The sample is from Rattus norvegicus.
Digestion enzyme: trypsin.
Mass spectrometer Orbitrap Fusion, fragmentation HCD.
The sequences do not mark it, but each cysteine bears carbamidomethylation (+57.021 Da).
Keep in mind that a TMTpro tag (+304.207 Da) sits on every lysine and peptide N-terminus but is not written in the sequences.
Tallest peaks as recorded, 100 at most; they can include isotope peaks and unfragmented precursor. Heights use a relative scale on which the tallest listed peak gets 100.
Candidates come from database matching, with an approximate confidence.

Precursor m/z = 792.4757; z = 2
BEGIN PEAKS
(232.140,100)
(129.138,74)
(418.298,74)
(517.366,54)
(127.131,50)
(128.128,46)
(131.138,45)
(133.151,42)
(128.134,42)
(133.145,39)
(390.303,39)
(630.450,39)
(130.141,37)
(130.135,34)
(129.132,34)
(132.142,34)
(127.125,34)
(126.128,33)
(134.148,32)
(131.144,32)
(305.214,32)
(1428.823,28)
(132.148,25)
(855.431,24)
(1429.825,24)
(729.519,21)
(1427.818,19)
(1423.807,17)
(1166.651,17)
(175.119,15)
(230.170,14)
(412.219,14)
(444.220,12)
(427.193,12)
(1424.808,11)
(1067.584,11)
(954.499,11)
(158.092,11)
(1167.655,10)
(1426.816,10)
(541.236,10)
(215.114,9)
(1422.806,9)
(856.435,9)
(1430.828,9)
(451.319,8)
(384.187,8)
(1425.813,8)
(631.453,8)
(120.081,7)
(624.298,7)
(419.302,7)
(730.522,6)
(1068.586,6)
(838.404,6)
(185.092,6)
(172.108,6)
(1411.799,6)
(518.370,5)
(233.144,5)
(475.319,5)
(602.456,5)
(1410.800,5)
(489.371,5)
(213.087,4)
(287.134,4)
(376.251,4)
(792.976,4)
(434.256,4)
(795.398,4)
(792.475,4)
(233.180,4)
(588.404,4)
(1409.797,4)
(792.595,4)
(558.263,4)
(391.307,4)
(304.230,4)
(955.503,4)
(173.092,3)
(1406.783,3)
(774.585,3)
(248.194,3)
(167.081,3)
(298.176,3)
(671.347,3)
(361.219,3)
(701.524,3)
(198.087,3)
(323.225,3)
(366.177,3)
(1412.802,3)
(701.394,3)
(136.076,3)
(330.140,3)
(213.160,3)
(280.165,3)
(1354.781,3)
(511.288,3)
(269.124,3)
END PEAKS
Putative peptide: IVIVPSLNPDGR - high, 99%
Chemical formula: C65[13C]7H123N17[15N]2O20
Identified fragments: [(175.119, "y1+"), (232.140, "y2+"), (444.220, "y4+"), (558.263, "y5+"), (671.347, "y6+"), (855.431, "y8+"), (954.499, "y9+"), (1067.584, "y10+"), (1166.651, "y11+"), (418.298, "b1+"), (517.366, "b2+"), (630.450, "b3+"), (729.519, "b4+"), (158.092, "y1-NH3+"), (215.114, "y2-NH3+"), (330.140, "y3-NH3+"), (427.193, "y4-NH3+"), (541.236, "y5-NH3+"), (838.404, "y8-NH3+"), (390.303, "a1+"), (489.371, "a2+"), (602.456, "a3+"), (701.524, "a4+"), (792.475, "prec++"), (167.081, "internal PS-H2O"), (185.092, "internal PS"), (213.087, "internal PD"), (213.160, "internal VI"), (280.165, "internal PSL-H2O"), (298.176, "internal PSL"), (412.219, "internal PSLN"), (624.298, "internal PSLNPD"), (305.214, "whole tag"), (126.128, "tag reporter"), (127.125, "tag reporter"), (127.131, "tag reporter"), (128.128, "tag reporter"), (128.134, "tag reporter"), (129.132, "tag reporter"), (129.138, "tag reporter"), (130.135, "tag reporter"), (130.141, "tag reporter"), (131.138, "tag reporter"), (131.144, "tag reporter"), (132.142, "tag reporter"), (132.148, "tag reporter"), (133.145, "tag reporter"), (133.151, "tag reporter"), (134.148, "tag reporter"), (233.144, "y2+ M+1"), (391.307, "a1+ M+1"), (419.302, "b1+ M+1"), (518.370, "b2+ M+1"), (631.453, "b3+ M+1"), (730.522, "b4+ M+1"), (792.976, "prec++ M+1"), (856.435, "y8+ M+1"), (955.503, "y9+ M+1"), (1068.586, "y10+ M+1"), (1167.655, "y11+ M+1")]